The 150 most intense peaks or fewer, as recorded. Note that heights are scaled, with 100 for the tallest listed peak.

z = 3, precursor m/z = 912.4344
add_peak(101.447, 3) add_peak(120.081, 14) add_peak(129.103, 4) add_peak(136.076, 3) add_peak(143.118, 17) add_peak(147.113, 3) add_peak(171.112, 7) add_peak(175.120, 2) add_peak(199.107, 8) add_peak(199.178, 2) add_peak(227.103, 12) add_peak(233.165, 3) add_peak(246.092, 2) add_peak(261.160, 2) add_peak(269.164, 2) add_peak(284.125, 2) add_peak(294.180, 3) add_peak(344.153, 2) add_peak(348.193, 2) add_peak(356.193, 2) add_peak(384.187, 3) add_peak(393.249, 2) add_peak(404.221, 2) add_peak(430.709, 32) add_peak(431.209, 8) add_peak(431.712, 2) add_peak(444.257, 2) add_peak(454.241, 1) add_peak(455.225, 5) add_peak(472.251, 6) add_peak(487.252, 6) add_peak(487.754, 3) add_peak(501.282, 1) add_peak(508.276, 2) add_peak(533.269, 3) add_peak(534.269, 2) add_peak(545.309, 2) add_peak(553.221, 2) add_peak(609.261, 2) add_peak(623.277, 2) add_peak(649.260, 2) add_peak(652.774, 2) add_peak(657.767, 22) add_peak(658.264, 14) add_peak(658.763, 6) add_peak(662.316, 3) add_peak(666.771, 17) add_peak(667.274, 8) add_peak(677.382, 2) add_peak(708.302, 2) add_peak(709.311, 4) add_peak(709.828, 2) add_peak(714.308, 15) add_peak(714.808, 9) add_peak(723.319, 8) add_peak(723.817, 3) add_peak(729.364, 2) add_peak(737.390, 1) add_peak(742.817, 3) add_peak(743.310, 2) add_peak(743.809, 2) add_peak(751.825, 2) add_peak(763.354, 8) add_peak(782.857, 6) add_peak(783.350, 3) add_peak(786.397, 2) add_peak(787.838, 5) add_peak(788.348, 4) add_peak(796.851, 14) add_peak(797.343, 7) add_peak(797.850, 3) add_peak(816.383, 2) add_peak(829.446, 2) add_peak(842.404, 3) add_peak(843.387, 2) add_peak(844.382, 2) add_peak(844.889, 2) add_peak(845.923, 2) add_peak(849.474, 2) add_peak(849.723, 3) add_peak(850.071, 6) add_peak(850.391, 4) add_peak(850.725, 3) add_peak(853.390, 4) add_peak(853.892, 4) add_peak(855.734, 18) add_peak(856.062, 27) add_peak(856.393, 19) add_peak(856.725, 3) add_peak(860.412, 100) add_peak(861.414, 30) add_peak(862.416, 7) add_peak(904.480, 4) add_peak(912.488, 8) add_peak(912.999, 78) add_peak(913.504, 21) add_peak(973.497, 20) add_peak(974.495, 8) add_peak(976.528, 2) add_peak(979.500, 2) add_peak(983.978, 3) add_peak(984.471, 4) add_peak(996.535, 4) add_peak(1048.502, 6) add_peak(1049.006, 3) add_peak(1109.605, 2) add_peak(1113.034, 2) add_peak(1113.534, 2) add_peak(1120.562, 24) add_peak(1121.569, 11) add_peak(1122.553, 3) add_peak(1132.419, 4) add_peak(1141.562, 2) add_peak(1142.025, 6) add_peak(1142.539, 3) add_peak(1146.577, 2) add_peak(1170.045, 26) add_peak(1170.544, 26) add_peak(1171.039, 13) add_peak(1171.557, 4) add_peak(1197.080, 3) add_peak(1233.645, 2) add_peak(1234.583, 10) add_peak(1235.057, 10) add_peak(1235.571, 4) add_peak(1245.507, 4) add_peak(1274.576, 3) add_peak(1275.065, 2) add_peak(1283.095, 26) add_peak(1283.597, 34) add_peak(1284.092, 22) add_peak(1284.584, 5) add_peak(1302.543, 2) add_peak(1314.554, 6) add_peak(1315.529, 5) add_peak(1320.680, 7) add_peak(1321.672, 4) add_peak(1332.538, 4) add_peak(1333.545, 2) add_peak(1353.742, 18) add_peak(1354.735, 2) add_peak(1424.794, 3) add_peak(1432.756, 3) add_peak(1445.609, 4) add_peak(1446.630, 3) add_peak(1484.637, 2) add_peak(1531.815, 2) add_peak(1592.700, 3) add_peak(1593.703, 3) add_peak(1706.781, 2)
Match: AVPEGGEENYSFLSIFLPTEEQTR plus a sodium ion in place of a proton (+21.982 Da), site not determined [90%]
Taxon: Cellulophaga lytica
Measured neutral mass: 2734.281 Da
Fragment assignments:
- y7+, 860.412
- y22++ 13C, 1283.597
- y7++, 430.709
- y7+ 13C, 861.414
- y22+++ 13C, 856.062
- y20++ 13C, 1170.544
- y20++, 1170.045
- y22++, 1283.095
- y9+, 1120.562
- y22++ 13C2, 1284.092
- y8+, 973.497
- y22+++ 13C2, 856.393
- y22+++, 855.734
- a2+, 143.118
- immonium F, 120.081
- y20++ 13C2, 1171.039
- internal-PE, 227.103
- y9+ 13C, 1121.569
- y21++, 1234.583
- y6+, 763.354
- internal-PT, 199.107
- y8+ 13C, 974.495
- y7++ 13C, 431.209
- y7+ 13C2, 862.416
- y11+, 1320.680
- b2+, 171.112
- y8++, 487.252
- y17++, 1048.502
- y22++ 13C3, 1284.584
- y11+ 13C, 1321.672
- y7-H2O+, 842.404
- y4+, 533.269
- y22-NH3++, 1274.576
- y17++ 13C, 1049.006
- y22+++ 13C3, 856.725
- y8++ 13C, 487.754
- y5+, 662.316
- immonium Y, 136.076
- internal-FL-CO, 233.165
- y10+, 1233.645
- y18++, 1113.034
- y7++ 13C2, 431.712
- b14-H2O+, 1484.637
- internal-SFL, 348.193
- y3+, 404.221
- b12+, 1302.543
- y18++ 13C, 1113.534
- y7-NH3+, 843.387
- internal-FL, 261.160
- internal-PEG, 284.125
- y1+, 175.120
- y4+ 13C, 534.269

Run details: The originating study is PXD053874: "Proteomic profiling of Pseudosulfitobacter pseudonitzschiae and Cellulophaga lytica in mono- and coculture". The study covers Cellulophaga lytica and Pseudosulfitobacter pseudonitzschiae. Conditions of this sample: material: cells from agar colonies; medium: RMAR agar (1.2% agar). Enzyme used for proteolysis: trypsin. Fragment spectra were generated by HCD and measured on Orbitrap Exploris 480.